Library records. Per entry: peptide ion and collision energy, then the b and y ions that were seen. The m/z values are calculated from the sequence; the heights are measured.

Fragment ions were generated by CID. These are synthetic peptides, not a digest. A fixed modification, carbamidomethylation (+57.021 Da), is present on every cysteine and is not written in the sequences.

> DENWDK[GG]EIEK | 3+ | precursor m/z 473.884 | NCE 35
147.113 3 y1+
245.077 16 b2+
259.645 1 y4++
276.155 9 y2+
359.120 5 b3+
380.714 22 y5++
389.239 17 y3+
438.227 23 y6++
451.686 8 b6++
516.207 3 b7++
518.282 18 y4+
531.267 20 y7++
545.199 5 b4+
572.749 3 b8++
588.288 100 y8++
637.270 4 b9++
652.810 4 y9++
660.226 6 b5+
760.420 3 y5+
875.447 3 y6+
1031.406 1 b7+

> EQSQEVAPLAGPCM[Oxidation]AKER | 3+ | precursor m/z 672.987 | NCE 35
216.632 3 y3++
258.108 4 b2+
345.140 4 b3+
454.210 1 y7++
482.721 9 y8++
518.239 4 y9++
623.308 53 y11++
650.329 2 y5+
658.826 98 y12++
701.310 1 b6+
708.360 100 y13++
772.882 82 y14++
836.911 13 y15++
880.427 43 y16++

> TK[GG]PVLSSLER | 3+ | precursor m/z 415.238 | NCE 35
175.119 17 y1+
209.126 6 y3++
252.642 24 y4++
270.661 6 b4++
296.158 94 y5++
304.162 51 y2+
327.203 100 b5++
344.193 32 b2+
352.701 20 y6++
370.719 70 b6++
402.235 6 y7++
417.246 6 y3+
441.246 24 b3+
450.761 48 y8++
470.777 35 b8++
504.278 61 y4+
535.298 9 b9++
540.314 36 b4+
571.830 4 y9++
591.310 75 y5+
653.398 48 b5+
704.394 3 y6+
740.430 11 b6+
827.462 3 b7+

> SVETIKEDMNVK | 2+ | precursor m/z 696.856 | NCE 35
246.181 8 y2+
316.150 7 b3+
360.224 6 y3+
368.171 2 y6++
417.198 16 b4+
432.218 7 y7++
488.760 4 y8++
491.265 62 y4+
517.247 3 b9++
530.282 12 b5+
539.284 34 y9++
574.269 4 b10++
603.805 53 y10++
606.292 25 y5+
623.803 12 b11++
653.340 12 y11++
658.377 3 b6+
735.334 65 y6+
787.420 11 b7+
863.429 100 y7+
902.447 48 b8+
976.513 31 y8+
1033.487 6 b9+
1077.561 24 y9+
1147.530 16 b10+
1206.604 17 y10+
1246.598 20 b11+

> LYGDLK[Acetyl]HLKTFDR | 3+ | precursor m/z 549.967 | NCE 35
277.155 4 b2+
437.214 2 y3+
449.203 1 b4+
458.754 2 y7++
538.262 5 y4+
543.806 3 y8++
600.348 6 y9++
657.862 3 y10++
686.373 100 y11++
737.390 3 b12++
767.904 23 y12++

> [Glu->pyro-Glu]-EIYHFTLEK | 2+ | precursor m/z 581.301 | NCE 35
276.155 8 y2+
388.187 57 b3+
389.239 12 y3+
469.243 40 y7++
490.287 39 y4+
525.246 52 b4+
637.356 100 y5+
672.314 25 b5+
773.362 18 b6+
774.414 38 y6+
886.446 15 b7+
937.478 5 y7+
1015.488 52 b8+